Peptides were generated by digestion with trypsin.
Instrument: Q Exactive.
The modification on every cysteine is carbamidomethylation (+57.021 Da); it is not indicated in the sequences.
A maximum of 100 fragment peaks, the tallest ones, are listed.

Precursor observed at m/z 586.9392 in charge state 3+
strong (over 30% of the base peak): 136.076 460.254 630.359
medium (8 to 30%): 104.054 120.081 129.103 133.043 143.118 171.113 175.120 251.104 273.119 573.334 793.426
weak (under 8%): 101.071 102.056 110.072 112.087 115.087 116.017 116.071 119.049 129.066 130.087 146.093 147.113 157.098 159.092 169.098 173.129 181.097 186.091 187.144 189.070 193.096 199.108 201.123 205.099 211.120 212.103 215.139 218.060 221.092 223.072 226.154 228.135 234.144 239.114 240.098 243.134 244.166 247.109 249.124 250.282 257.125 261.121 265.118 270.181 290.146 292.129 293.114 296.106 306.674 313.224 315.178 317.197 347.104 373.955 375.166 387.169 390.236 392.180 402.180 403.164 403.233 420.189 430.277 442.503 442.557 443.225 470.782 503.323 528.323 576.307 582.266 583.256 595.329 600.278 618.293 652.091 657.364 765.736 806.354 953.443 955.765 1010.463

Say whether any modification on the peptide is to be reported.
No, there is none to report.

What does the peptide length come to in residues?
Number of residues: 15.

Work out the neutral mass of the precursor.
1757.796 Da, where the mass equals 3 times (m/z − 1.00728).

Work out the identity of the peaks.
{"a1+": 101.071, "imm. M": 104.054, "imm. R-NH3": 112.087, "imm. C(cam)": 133.043, "imm. Y": 136.076, "int. GI-CO": 143.118, "int. GI": 171.113, "y1+": 175.120, "int. PT-H2O": 181.097, "int. MG": 189.070, "int. YG-CO": 193.096, "int. PT": 199.108, "int. GC": 218.060, "int. YG": 221.092, "int. GIG": 228.135, "b2-H2O+": 239.114, "b2-NH3+": 240.098, "b2+": 257.125, "y2-NH3+": 273.119, "y2+": 290.146, "int. QY": 292.129, "y6-H2O++": 306.674, "int. PTMG": 387.169, "b3-H2O+": 402.180, "b3-NH3+": 403.164, "y3+": 403.233, "b3+": 420.189, "y4-NH3+": 443.225, "y4+": 460.254, "y5+": 573.334, "b5-H2O+": 600.278, "b5+": 618.293, "y6+": 630.359, "y7+": 793.426, "b7+": 806.354, "y8+": 953.443, "y9+": 1010.463}

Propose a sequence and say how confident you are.
QQYPTMGCYGIGIDR (0.99)

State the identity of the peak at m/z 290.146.
The peak at m/z 290.146 comes from y2+, that is, the last 2 residues (DR), charge 1+.

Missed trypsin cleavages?
No, none.

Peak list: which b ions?
b2, b3, b5 and b7.